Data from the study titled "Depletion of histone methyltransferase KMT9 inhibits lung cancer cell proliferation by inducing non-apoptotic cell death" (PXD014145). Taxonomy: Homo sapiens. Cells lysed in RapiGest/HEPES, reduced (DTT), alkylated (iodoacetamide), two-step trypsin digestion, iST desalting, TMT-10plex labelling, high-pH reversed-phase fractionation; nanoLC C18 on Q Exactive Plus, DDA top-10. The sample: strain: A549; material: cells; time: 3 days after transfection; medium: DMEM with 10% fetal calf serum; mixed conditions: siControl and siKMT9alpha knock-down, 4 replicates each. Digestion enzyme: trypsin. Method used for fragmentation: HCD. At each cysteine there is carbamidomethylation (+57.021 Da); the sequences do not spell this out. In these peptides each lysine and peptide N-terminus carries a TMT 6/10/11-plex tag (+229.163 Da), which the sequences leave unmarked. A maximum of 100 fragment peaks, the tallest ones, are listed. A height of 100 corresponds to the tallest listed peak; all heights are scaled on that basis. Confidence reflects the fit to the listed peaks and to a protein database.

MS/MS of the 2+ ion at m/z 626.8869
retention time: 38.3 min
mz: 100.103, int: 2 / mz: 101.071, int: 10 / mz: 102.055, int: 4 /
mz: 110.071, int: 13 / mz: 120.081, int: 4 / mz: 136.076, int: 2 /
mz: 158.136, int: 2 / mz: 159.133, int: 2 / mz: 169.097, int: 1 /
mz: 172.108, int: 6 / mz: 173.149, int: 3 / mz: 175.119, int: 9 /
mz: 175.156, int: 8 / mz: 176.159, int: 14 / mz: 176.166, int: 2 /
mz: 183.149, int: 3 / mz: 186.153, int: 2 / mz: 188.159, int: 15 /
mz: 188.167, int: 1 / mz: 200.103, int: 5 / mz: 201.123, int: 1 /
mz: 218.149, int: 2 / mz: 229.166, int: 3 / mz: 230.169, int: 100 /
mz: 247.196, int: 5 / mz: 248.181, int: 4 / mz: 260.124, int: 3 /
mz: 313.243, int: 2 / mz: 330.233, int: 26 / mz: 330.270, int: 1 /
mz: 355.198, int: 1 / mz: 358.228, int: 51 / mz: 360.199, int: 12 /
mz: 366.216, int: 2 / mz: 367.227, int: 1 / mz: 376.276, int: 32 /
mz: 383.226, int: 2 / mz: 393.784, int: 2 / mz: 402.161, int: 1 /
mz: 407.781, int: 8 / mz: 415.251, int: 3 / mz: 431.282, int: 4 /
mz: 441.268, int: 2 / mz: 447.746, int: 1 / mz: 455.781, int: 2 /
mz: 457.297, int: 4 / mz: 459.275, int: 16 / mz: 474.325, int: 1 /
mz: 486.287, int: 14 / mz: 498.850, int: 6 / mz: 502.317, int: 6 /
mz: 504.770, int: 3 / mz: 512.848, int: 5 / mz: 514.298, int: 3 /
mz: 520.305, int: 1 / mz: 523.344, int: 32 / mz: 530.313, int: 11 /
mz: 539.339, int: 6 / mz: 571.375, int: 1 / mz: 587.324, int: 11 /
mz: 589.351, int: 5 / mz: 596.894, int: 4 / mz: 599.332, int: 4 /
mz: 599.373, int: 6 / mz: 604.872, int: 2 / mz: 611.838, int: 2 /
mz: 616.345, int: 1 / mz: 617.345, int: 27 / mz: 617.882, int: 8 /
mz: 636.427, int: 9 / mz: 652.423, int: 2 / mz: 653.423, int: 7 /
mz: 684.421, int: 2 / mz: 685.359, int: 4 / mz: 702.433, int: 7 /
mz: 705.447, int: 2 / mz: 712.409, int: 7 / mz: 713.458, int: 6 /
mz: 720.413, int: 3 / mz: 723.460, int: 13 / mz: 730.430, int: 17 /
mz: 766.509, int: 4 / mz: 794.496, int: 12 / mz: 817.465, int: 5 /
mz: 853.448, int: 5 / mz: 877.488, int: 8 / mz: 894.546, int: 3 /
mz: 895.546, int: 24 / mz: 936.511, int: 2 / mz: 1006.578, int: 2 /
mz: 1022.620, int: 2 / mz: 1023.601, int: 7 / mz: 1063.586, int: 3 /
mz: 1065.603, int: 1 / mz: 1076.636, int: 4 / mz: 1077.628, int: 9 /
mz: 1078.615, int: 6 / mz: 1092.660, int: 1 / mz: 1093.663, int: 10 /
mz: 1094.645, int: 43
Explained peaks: 376.276 -> y1 +K | 523.344 -> y2 +F | 636.427 -> y3 +I | 723.460 -> y4 +S | 794.496 -> y5 +A | 895.546 -> y6 +T | 358.228 -> b1 +Q | 459.275 -> b2 +T | 530.313 -> b3 +A | 617.345 -> b4 +S | 730.430 -> b5 +I | 705.447 -> y4-H2O | 441.268 -> b2-H2O | 599.332 -> b4-H2O | 330.233 -> a1 | 431.282 -> a2 | 502.317 -> a3 | 589.351 -> a4 | 702.433 -> a5 | 617.882 -> precursor-H2O++ | 260.124 -> internal-TAS | 101.071 -> imm(Q) | 120.081 -> imm(F) | 230.169 -> tag ion
Peptide: QTASIFK
Confidence in the match: secure
Elemental formula: C52[13C]8H99N11[15N]2O15 | Calculated mass: 1251.7593 Da | Precursor mass error: -0.0 ppm | Bond coverage: 6 of 6 | Observed mass: 1251.759 Da | Order taken from the database: none